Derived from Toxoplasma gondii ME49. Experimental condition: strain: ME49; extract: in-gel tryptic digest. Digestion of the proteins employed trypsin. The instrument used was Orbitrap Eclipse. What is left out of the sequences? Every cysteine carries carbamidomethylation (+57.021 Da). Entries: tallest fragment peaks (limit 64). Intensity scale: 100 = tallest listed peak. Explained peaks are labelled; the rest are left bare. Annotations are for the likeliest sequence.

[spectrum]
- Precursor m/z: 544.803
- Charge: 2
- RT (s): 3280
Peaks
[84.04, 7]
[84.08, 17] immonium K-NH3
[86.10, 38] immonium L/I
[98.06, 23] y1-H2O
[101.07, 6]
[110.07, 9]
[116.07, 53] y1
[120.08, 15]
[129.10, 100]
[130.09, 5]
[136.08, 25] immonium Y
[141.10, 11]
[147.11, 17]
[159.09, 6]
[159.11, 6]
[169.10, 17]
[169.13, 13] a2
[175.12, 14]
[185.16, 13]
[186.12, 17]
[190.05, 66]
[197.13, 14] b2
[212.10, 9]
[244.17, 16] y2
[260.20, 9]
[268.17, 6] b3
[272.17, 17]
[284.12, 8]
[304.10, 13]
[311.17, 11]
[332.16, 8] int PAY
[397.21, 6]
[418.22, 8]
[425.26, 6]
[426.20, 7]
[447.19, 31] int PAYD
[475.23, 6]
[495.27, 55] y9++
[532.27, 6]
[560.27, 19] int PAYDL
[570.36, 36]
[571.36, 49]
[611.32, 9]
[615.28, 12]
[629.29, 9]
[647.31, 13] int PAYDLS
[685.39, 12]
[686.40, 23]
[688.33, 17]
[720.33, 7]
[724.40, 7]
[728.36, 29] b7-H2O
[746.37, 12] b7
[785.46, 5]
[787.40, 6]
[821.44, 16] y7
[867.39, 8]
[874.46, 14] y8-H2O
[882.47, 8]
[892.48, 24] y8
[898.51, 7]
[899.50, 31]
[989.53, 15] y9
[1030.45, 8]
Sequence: VPAYDLSVKP
How sure: very strong
Alternative assignments: none
Mods: none
Monoisotopic mass: 1087.5914 Da
Explained intensity: 40%
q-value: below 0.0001
Protein: Uncharacterized protein (TGME49_271360, S8GJ19)
Residues: 455-464
Species: Toxoplasma gondii
Precursor neutral mass: 1087.591 Da